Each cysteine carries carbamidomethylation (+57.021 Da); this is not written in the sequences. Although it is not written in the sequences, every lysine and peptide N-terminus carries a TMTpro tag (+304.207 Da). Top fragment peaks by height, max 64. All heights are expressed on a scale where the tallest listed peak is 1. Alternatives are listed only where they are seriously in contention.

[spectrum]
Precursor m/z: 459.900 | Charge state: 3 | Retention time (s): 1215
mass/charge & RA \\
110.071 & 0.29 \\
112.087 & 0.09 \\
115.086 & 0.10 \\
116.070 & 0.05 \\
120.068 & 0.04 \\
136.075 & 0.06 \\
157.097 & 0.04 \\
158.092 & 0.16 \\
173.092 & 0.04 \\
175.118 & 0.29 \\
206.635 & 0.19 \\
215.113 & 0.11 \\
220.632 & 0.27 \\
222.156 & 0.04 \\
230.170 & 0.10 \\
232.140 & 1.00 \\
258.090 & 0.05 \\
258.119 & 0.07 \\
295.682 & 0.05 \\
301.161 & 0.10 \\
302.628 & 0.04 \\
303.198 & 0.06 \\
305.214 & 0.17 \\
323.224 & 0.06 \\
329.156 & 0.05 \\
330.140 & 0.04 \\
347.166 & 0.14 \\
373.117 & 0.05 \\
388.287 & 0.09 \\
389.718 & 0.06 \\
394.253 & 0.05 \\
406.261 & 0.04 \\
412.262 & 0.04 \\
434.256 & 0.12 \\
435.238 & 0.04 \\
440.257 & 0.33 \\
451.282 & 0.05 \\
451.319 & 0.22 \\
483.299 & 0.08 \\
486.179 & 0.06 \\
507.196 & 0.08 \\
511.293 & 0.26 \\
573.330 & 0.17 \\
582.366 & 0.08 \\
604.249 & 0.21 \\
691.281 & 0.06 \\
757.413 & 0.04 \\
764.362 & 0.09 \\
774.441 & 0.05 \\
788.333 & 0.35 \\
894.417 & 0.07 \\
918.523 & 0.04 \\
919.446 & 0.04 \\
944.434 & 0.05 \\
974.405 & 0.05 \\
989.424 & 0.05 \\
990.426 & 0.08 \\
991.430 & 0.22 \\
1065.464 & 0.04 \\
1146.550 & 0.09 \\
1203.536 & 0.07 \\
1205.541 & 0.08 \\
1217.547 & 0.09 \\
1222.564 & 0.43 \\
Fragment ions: 112.087 = imm(R-NH3) | 158.092 = y1-NH3 | 175.118 = y1 | 215.113 = y2-NH3 | 232.140 = y2 | 295.682 = b2^2 | 302.628 = y5^2 | 305.214 = tag ion | 329.156 = y3-H2O | 330.140 = y3-NH3 | 347.166 = y3 | 373.117 = internal-PCN[Deamidated] | 406.261 = a1 | 434.256 = b1 | 507.196 = y4 | 573.330 = b2-NH3 | 604.249 = y5 | 691.281 = y6 | 757.413 = b4-NH3 | 774.441 = b4 | 788.333 = y7 | 944.434 = y8 | 1146.550 = b7
Candidates:
1. ERPSPCN[Deamidated]GR 99%
Molecular formula: C49[13C]7H93N17[15N]2O19S
Intensity explained: 45%
Bond coverage: 8 of 8
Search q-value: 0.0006
From protein: DDB1- and CUL4-associated factor 1 (Dcaf1, Q80TR8)
Protein positions: 961-969
Observed mass: 1376.678 Da
Residues the ladder does not order: none

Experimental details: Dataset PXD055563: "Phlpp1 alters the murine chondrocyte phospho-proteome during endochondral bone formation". Origin (species): Mus musculus. Experimental condition: material: chondrocytes; extract: total protein (unenriched); fraction: 11. The proteins were cleaved with trypsin. MS used: Orbitrap Fusion Lumos.